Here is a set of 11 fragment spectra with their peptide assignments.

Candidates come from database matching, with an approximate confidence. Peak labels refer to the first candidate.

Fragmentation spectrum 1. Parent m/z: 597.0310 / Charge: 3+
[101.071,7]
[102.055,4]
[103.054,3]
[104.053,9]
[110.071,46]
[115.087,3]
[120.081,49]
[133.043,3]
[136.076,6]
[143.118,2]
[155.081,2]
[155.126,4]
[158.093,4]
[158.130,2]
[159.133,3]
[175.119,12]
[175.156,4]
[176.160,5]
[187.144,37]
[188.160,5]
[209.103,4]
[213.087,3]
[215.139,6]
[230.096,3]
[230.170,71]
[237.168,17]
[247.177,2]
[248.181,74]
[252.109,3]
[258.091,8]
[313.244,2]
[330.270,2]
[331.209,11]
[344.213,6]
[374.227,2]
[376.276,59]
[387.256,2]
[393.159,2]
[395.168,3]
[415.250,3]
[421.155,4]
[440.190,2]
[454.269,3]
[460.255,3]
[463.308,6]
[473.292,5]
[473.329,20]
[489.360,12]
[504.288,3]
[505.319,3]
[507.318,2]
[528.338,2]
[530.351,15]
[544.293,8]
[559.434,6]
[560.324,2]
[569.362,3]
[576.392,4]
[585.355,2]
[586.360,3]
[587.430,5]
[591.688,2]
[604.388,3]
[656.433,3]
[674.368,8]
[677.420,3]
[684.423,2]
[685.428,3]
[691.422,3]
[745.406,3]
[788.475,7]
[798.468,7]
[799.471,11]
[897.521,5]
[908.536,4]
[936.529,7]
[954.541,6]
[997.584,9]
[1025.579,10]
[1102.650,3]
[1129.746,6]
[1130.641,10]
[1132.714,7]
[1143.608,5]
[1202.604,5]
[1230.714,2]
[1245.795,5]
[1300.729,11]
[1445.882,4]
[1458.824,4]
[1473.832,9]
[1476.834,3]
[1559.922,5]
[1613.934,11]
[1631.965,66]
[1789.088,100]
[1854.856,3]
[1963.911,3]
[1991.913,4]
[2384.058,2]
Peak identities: 376.276 y(1), 489.360 y(2), 604.388 y(3), 1132.714 y(6), 1245.795 y(7), 1445.882 y(9), 344.213 b(1), 415.250 b(2), 544.293 b(3), 1300.729 b(8), 387.256 a(2), 1789.088 parent, 102.055 immonium E, 230.170 tag ion
Peptide candidates: {"[+229.1629]-NAEIGNK[+229.1629]DIK[+229.1629]": "highly likely, 90%"}
Monoisotopic mass: 1788.0714 Da
Mass error: -0.1 ppm
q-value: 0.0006

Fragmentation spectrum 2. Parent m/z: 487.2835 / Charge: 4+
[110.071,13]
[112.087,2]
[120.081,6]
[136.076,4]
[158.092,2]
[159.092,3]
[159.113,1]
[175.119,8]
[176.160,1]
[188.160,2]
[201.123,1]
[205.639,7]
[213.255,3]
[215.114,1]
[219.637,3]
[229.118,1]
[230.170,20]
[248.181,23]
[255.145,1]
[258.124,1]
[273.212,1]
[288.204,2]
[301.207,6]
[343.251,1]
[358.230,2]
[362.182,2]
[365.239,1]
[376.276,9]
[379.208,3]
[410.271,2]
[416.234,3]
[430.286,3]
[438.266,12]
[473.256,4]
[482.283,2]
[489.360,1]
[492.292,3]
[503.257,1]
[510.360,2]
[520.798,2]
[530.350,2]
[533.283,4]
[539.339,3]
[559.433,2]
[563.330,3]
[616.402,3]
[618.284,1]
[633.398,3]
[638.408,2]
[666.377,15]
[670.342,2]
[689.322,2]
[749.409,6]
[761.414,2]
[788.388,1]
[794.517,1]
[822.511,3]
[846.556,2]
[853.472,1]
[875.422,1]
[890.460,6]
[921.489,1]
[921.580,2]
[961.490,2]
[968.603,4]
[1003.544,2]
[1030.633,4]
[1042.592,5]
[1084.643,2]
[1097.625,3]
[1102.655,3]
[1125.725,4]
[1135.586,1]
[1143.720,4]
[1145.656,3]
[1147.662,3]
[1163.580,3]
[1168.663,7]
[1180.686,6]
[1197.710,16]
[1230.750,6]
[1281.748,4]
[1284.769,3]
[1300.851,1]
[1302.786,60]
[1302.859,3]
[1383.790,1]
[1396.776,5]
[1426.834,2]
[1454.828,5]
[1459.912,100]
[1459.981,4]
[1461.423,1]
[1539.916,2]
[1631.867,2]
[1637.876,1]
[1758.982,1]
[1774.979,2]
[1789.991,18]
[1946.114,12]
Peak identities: 175.119 y(1), 379.208 y(3), 492.292 y(4), 563.330 y(5), 749.409 y(6), 961.490 y(8), 1197.710 b(7), 1383.790 b(8), 1454.828 b(9), 158.092 y(1)-NH3, 215.114 y(2)-NH3, 362.182 y(3)-NH3, 968.603 b(5)-NH3, 1180.686 b(7)-NH3, 559.433 a(1), 1426.834 a(9), 1946.114 parent, 112.087 immonium R-NH3, 120.081 immonium F, 159.092 immonium W, 230.170 tag ion
Peptide candidates: {"[+229.1629]-K[+229.1629]GQGRPDWAIFGR": "highly likely, 90%"}
Monoisotopic mass: 1945.1052 Da
Mass error: -0.2 ppm
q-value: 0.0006

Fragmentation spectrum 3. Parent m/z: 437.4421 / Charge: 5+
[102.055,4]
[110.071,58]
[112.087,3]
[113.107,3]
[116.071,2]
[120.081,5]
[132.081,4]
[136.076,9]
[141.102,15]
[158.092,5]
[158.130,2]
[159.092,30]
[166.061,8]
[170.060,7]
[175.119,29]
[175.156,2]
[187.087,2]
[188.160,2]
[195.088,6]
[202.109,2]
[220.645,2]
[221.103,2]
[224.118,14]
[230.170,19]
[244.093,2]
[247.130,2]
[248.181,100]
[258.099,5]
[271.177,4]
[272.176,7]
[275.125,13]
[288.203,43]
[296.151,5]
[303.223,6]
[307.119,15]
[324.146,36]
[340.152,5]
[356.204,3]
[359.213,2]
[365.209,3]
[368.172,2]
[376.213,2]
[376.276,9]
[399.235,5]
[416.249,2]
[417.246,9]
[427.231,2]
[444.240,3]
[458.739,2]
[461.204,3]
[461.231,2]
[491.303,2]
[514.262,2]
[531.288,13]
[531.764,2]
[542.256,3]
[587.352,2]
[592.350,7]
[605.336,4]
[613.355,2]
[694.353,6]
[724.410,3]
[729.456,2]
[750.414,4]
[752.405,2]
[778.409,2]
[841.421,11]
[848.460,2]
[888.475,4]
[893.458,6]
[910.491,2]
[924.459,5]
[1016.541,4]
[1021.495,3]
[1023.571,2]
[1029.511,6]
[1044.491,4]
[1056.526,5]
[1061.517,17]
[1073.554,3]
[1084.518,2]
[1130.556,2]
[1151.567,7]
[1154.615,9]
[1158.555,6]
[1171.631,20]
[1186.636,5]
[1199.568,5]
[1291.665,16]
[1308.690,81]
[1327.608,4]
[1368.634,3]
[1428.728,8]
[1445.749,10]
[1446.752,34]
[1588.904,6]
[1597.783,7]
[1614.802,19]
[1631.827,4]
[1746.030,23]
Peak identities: 376.276 y(1), 491.303 y(2), 592.350 y(3), 365.209 y(4) 2+, 416.249 b(1), 531.288 b(9) 3+, 356.204 y(4)-H2O 2+, 848.460 y(5)-H2O, 110.071 immonium H, 159.092 immonium W, 230.170 tag ion
Peptide candidates: {"[+229.1629]-WDTNK[+229.1629]VDHHTDK[+229.1629]": "highly likely, 90%"}
Monoisotopic mass: 2182.1740 Da
Mass error: +0.1 ppm
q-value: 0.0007

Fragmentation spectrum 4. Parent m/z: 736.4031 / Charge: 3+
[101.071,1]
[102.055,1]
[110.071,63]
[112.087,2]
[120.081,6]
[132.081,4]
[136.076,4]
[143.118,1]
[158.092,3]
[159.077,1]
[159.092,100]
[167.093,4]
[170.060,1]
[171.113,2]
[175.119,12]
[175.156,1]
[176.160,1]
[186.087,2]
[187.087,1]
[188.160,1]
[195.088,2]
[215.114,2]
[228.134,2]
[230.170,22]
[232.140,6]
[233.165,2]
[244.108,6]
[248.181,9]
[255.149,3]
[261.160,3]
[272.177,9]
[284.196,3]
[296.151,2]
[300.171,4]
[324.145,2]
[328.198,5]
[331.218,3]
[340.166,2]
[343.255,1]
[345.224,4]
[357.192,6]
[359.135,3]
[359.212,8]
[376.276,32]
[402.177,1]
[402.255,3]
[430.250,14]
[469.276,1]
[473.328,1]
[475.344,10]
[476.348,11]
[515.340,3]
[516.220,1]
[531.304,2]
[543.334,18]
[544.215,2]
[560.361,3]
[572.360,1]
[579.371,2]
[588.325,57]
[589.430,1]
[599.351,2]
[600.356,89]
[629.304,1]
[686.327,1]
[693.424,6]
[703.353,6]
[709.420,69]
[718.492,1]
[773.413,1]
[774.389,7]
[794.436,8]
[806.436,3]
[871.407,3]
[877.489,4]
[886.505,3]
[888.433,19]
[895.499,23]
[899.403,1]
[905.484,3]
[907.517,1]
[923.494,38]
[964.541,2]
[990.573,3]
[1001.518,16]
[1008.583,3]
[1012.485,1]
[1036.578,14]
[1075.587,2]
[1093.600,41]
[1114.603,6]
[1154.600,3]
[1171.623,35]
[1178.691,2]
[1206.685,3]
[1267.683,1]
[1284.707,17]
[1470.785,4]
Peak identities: 175.119 y(1), 232.140 y(2), 345.224 y(3), 531.304 y(4), 588.325 y(5), 703.353 y(6), 774.389 y(7), 888.433 y(8), 1001.518 y(9), 1114.603 y(10), 1171.623 y(11), 1284.707 y(12), 1470.785 y(13), 359.212 b(1), 430.250 b(2), 543.334 b(3), 600.356 b(4), 923.494 b(6), 1036.578 b(7), 1093.600 b(8), 1206.685 b(9), 158.092 y(1)-NH3, 215.114 y(2)-NH3, 328.198 y(3)-NH3, 686.327 y(6)-NH3, 871.407 y(8)-NH3, 1154.600 y(11)-NH3, 1267.683 y(12)-NH3, 905.484 b(6)-H2O, 1075.587 b(8)-H2O, 331.218 a(1), 402.255 a(2), 515.340 a(3), 572.360 a(4), 895.499 a(6), 1008.583 a(7), 1178.691 a(9), 143.118 internal LG-CO, 167.093 internal GH-CO, 171.113 internal LG, 186.087 internal NA, 195.088 internal GH, 228.134 internal LN, 244.108 internal GW, 272.177 internal WL-CO, 284.196 internal LGL, 296.151 internal HW-CO, 300.171 internal WL, 324.145 internal HW, 357.192 internal WLG, 359.135 internal DGW, 102.055 immonium E, 110.071 immonium H, 112.087 immonium R-NH3, 159.092 immonium W, 230.170 tag ion
Peptide candidates: {"[+229.1629]-EALGHWLGLLNADGWIGR": "almost certain, 99%"}
Monoisotopic mass: 2206.1850 Da
Mass error: +1.1 ppm
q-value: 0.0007

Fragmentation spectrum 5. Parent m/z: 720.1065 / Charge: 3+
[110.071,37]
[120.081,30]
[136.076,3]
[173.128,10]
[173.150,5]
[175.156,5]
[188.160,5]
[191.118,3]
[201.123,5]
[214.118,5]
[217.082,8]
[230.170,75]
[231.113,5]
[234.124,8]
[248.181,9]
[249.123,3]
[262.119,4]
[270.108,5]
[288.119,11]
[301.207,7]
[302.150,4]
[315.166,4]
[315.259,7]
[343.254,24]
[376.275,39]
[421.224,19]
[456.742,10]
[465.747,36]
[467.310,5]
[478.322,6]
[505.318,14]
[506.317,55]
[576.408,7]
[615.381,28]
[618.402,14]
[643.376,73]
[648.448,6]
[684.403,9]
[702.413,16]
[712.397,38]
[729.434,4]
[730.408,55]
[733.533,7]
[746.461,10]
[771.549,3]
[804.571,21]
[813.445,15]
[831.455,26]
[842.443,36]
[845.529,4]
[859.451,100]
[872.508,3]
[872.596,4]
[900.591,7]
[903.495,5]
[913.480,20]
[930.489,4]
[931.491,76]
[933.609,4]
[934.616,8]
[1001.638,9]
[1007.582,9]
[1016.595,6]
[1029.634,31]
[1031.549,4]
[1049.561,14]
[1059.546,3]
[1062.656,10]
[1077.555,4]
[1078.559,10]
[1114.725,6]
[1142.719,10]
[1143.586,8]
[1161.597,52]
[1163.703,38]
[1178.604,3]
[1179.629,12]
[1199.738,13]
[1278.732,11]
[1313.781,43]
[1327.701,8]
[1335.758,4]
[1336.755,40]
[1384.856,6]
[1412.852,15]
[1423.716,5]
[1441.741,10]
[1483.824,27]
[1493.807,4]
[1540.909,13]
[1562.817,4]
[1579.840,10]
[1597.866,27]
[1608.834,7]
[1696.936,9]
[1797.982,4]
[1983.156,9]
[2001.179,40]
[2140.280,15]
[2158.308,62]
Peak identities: 376.275 y(1), 505.318 y(2), 618.402 y(3), 746.461 y(4), 845.529 y(5), 1016.595 y(7), 301.207 b(1), 771.549 b(3), 900.591 b(4), 1029.634 b(5), 1142.719 b(6), 1199.738 b(7), 1313.781 b(8), 1412.852 b(9), 1540.909 b(10), 729.434 y(4)-NH3, 506.317 b(5)-H2O 2+, 872.596 a(4), 1001.638 a(5), 1114.725 a(6), 1384.856 a(9), 2158.308 parent, 230.170 tag ion
Peptide candidates: {"[+229.1629]-ALK[+229.1629]EEIGNVQLEK[+229.1629]": "almost certain, 99%"}
Monoisotopic mass: 2157.2978 Da
Mass error: -0.0 ppm
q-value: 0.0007

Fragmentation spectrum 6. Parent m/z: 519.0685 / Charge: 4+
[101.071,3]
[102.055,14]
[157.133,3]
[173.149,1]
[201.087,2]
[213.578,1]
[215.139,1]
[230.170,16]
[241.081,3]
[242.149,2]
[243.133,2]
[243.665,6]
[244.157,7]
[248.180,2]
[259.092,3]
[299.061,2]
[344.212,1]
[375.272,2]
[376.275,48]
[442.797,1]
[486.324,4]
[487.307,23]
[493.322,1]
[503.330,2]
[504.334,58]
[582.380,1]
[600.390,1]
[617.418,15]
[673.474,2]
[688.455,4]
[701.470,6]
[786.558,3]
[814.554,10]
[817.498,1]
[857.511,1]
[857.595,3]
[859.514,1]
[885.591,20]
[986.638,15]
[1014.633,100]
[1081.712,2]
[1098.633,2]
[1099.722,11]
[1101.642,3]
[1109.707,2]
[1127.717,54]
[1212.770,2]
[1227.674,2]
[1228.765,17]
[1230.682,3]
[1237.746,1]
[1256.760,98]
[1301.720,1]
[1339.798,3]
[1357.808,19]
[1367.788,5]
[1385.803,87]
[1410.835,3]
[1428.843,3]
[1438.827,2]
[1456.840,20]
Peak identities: 376.275 y(1), 504.334 y(2), 617.418 y(3), 688.455 y(4), 817.498 y(5), 344.212 b(1), 701.470 b(2), 814.554 b(3), 885.591 b(4), 1014.633 b(5), 1127.717 b(6), 1256.760 b(7), 1385.803 b(8), 1456.840 b(9), 486.324 y(2)-H2O, 487.307 y(2)-NH3, 244.157 y(2)-NH3 2+, 600.390 y(3)-NH3, 1109.707 b(6)-H2O, 1367.788 b(8)-H2O, 1438.827 b(9)-H2O, 673.474 a(2), 786.558 a(3), 857.595 a(4), 986.638 a(5), 1099.722 a(6), 1228.765 a(7), 1357.808 a(8), 1428.843 a(9), 201.087 internal AE, 215.139 internal EL-CO, 241.081 internal EE-H2O, 242.149 internal LQ, 243.133 internal EL, 259.092 internal EE, 101.071 immonium Q, 102.055 immonium E, 230.170 tag ion
Peptide candidates: {"[+229.1629]-NK[+229.1629]LAELEEALQK[+229.1629]": "almost certain, 99%"}
Monoisotopic mass: 2072.2450 Da
Mass error: -0.0 ppm
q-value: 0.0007

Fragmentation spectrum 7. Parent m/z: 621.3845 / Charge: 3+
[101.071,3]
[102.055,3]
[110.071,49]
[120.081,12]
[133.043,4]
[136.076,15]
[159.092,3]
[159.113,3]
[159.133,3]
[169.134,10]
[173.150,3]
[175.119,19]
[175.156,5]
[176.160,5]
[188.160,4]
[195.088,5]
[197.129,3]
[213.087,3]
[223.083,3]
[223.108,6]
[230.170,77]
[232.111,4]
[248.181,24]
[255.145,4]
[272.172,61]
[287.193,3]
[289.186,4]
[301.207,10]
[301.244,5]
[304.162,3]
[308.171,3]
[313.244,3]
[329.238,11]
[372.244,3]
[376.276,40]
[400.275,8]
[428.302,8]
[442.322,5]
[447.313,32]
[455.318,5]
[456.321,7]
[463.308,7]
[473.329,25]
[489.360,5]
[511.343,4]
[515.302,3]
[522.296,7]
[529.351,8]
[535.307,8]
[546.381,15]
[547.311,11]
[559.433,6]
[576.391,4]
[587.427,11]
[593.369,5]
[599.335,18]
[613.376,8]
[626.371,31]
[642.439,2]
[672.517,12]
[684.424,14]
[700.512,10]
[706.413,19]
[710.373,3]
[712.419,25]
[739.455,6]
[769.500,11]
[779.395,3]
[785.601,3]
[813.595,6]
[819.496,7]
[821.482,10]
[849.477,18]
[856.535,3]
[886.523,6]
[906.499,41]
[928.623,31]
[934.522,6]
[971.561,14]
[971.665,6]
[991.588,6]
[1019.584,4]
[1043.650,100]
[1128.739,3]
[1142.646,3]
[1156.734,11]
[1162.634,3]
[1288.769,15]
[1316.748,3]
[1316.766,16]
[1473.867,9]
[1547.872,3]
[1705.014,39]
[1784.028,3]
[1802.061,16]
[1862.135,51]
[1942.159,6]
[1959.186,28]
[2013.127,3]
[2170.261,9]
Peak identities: 376.276 y(1), 447.313 y(2), 546.381 y(3), 706.413 y(4), 819.496 y(5), 934.522 y(6), 1162.634 y(8), 587.427 b(1), 700.512 b(2), 813.595 b(3), 928.623 b(4), 1043.650 b(5), 1156.734 b(6), 1316.766 b(7), 529.351 y(3)-NH3, 559.433 a(1), 672.517 a(2), 785.601 a(3), 1128.739 a(6), 1288.769 a(7), 1862.135 parent, 133.043 immonium C(cam), 230.170 tag ion
Peptide candidates: {"[+229.1629]-K[+229.1629]ILDDIC[+57.0215]VAK[+229.1629]": "almost certain, 99%"}
Monoisotopic mass: 1861.1315 Da
Mass error: +0.1 ppm
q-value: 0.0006

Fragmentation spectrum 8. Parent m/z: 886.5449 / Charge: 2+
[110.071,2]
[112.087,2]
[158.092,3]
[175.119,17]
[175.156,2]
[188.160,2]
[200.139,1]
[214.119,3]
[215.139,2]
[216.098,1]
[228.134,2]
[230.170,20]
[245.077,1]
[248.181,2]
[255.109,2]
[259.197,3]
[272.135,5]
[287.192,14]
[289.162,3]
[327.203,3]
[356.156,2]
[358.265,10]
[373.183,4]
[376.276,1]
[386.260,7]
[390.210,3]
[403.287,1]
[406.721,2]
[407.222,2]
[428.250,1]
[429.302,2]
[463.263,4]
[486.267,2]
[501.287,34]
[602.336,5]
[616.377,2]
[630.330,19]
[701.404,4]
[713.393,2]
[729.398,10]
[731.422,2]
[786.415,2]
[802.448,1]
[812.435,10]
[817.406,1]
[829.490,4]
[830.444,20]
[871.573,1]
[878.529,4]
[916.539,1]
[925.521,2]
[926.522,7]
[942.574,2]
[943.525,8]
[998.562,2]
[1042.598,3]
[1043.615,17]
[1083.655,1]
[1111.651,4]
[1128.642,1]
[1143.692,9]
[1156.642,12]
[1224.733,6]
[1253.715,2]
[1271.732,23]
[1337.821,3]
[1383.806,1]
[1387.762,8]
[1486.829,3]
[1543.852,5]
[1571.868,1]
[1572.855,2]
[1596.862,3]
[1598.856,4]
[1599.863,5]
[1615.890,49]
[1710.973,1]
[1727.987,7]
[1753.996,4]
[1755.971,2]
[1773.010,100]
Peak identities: 175.119 y(1), 871.573 y(7), 998.562 b(6), 1111.651 b(7), 1224.733 b(8), 1337.821 b(9), 158.092 y(1)-NH3, 1083.655 a(7), 112.087 immonium R-NH3, 230.170 tag ion
Peptide candidates: {"[+229.1629]-LREC[+57.0215]LPLIIFLR": "highly likely, 90%"}
Monoisotopic mass: 1771.0745 Da
Mass error: +0.4 ppm
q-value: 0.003

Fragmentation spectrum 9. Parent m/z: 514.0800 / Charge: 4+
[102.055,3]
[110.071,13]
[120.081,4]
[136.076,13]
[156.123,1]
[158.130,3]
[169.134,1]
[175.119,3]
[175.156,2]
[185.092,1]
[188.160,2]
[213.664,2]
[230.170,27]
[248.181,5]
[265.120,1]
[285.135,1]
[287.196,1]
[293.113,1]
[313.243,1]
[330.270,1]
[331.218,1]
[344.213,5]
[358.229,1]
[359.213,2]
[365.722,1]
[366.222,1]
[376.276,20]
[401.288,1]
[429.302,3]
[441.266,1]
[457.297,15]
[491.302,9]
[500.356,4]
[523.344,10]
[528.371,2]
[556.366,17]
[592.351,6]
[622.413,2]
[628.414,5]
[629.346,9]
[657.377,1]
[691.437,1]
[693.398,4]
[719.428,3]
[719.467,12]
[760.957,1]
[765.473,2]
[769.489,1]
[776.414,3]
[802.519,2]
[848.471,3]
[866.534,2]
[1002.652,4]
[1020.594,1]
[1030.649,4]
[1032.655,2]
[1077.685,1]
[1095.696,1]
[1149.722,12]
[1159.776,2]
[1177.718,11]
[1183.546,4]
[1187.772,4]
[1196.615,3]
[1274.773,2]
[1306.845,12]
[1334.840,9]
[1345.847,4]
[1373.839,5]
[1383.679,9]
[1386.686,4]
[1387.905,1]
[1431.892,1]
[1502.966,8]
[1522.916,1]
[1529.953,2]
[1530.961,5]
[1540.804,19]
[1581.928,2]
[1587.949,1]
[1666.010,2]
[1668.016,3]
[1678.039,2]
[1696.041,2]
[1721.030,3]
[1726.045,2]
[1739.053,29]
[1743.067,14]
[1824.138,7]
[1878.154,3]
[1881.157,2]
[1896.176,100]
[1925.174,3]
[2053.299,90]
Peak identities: 376.276 y(1), 523.344 y(2), 622.413 y(3), 719.467 y(4), 866.534 y(5), 359.213 b(1), 1187.772 b(4), 1334.840 b(5), 1431.892 b(6), 1530.961 b(7), 1678.039 b(8), 331.218 a(1), 802.519 a(3), 1159.776 a(4), 1306.845 a(5), 1502.966 a(7), 2053.299 parent, 102.055 immonium E, 120.081 immonium F, 230.170 tag ion
Peptide candidates: {"[+229.1629]-ENK[+229.1629]K[+229.1629]FPVFK[+229.1629]": "highly likely, 90%"}
Monoisotopic mass: 2052.2907 Da
Mass error: +0.1 ppm
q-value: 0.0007

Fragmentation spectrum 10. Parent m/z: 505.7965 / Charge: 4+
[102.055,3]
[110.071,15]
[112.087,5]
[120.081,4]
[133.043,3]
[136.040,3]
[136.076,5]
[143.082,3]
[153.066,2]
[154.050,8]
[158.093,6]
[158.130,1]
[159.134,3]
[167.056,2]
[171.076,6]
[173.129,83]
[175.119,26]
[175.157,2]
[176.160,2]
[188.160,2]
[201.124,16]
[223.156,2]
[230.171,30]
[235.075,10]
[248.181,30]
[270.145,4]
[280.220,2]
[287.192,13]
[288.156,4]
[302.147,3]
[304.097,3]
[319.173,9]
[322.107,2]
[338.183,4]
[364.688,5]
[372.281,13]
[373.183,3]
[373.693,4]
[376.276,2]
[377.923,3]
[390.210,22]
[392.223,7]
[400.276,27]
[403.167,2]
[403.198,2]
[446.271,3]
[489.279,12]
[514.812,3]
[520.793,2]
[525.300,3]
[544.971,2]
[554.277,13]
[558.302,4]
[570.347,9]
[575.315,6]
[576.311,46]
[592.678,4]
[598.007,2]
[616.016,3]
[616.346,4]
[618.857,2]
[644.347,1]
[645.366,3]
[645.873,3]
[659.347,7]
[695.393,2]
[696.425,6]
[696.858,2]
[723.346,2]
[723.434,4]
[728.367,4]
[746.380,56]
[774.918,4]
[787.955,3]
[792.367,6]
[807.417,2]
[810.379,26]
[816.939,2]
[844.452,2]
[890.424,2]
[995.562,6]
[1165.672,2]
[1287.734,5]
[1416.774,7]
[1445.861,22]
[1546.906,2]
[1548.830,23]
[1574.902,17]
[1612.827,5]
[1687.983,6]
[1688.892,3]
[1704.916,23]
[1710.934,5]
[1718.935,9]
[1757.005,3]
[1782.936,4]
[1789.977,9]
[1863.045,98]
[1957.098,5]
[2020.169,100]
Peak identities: 175.119 y(1), 446.271 y(4), 575.315 y(5), 890.424 y(8), 287.192 b(1), 1445.861 b(7), 723.434 b(7) 2+, 1574.902 b(8), 787.955 b(8) 2+, 1687.983 b(9), 158.093 y(1)-NH3, 1757.005 b(10)-H2O, 1546.906 a(8), 2020.169 parent, 102.055 immonium E, 112.087 immonium R-NH3, 230.171 tag ion
Peptide candidates: {"[+229.1629]-GK[+229.1629]K[+229.1629]EAEDELSAR": "highly likely, 90%"}
Monoisotopic mass: 2019.1569 Da
Mass error: -0.0 ppm
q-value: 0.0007

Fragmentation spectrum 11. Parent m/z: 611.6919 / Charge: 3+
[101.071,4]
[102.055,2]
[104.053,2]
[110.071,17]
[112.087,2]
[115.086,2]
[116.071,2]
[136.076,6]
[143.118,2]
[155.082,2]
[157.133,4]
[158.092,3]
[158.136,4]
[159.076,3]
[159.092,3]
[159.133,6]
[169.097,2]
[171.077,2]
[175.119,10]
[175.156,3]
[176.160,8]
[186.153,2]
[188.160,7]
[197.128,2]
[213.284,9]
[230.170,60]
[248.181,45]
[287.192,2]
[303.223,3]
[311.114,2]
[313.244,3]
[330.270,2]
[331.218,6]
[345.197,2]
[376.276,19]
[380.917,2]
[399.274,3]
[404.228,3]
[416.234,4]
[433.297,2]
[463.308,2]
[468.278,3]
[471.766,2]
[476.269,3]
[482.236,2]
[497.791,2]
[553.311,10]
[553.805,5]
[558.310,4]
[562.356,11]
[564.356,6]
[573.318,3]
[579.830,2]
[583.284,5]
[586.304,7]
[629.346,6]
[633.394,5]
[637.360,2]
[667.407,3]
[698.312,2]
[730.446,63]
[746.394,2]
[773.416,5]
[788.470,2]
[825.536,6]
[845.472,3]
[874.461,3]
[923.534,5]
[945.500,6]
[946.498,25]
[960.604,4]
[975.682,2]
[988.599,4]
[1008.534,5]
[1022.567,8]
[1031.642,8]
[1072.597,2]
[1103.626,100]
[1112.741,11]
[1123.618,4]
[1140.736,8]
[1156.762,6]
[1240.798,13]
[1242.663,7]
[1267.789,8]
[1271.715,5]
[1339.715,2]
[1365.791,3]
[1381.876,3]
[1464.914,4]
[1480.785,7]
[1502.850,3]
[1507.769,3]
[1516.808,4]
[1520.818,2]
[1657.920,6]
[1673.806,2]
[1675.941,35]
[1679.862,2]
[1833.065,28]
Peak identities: 376.276 y(1), 562.356 y(2), 633.394 y(3), 730.446 y(4), 845.472 y(5), 1008.534 y(6), 1365.791 y(7), 1502.850 y(8), 331.218 b(1), 468.278 b(2), 825.536 b(3), 988.599 b(4), 1103.626 b(5), 1271.715 b(7), 303.223 a(1), 960.604 a(4), 1833.065 parent, 773.416 internal HK[+229.1629]YD, 110.071 immonium H, 136.076 immonium Y, 159.092 immonium W, 230.170 tag ion
Peptide candidates: {"[+229.1629]-THK[+229.1629]YDPAWK[+229.1629]": "almost certain, 99%"}
Monoisotopic mass: 1832.0553 Da
Mass error: -0.8 ppm
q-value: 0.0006

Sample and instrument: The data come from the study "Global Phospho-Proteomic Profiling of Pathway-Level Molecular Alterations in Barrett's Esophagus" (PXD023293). Derived from Homo sapiens. The proteins had been digested by trypsin. Acquisition was done on Q Exactive HF-X. The peak lists were processed by MaxQuant, which moves fragments of known charge to their 1+ m/z.